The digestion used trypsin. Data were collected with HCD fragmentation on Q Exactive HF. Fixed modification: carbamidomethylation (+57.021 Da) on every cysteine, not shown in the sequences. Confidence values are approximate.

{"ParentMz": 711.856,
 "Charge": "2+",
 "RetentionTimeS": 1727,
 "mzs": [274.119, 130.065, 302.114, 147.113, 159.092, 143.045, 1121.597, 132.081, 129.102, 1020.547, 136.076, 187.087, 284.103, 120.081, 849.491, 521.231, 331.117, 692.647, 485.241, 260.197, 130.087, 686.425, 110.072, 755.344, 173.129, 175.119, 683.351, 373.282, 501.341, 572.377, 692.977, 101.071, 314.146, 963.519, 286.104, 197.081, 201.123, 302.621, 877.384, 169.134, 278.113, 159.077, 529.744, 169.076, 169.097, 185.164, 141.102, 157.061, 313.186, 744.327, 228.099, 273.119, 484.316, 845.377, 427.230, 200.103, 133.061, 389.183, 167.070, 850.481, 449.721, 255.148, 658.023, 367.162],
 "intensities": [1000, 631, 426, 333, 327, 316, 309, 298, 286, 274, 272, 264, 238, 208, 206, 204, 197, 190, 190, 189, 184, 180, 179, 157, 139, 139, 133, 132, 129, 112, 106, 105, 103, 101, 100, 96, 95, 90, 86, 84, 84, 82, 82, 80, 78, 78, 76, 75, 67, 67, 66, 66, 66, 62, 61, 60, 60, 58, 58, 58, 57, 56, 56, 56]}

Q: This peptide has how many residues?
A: It has 12 residues.

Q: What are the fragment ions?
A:
| m/z | ion |
|---|---|
| 101.071 | Imm-Q |
| 129.102 | y(1)-H2O |
| 130.087 | y(1)-NH3 |
| 136.076 | Imm-Y |
| 147.113 | y(1) |
| 159.077 | int(TG) |
| 159.092 | Imm-W |
| 200.103 | int(AQ) |
| 260.197 | y(2) |
| 273.119 | int(TGN) |
| 274.119 | a(2) |
| 278.113 | int(NY) |
| 284.103 | b(2)-H2O |
| 302.114 | b(2) |
| 313.186 | int(AQL) |
| 314.146 | int(NAQ) |
| 373.282 | y(3) |
| 427.230 | int(NAQL) |
| 484.316 | y(4)-NH3 |
| 501.341 | y(4) |
| 572.377 | y(5) |
| 686.425 | y(6) |
| 849.491 | y(7) |
| 963.519 | y(8) |
| 1020.547 | y(9) |
| 1121.597 | y(10) |

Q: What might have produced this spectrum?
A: DWTGNYNAQLLK (prob. 99%)

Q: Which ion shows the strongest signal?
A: m/z 274.119 is assigned as a(2), that is, the first 2 residues (DW), charge 1+, minus CO.

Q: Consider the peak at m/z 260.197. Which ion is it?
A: Assignment for m/z 260.197: y(2), i.e. the last 2 residues (LK), charge 1+.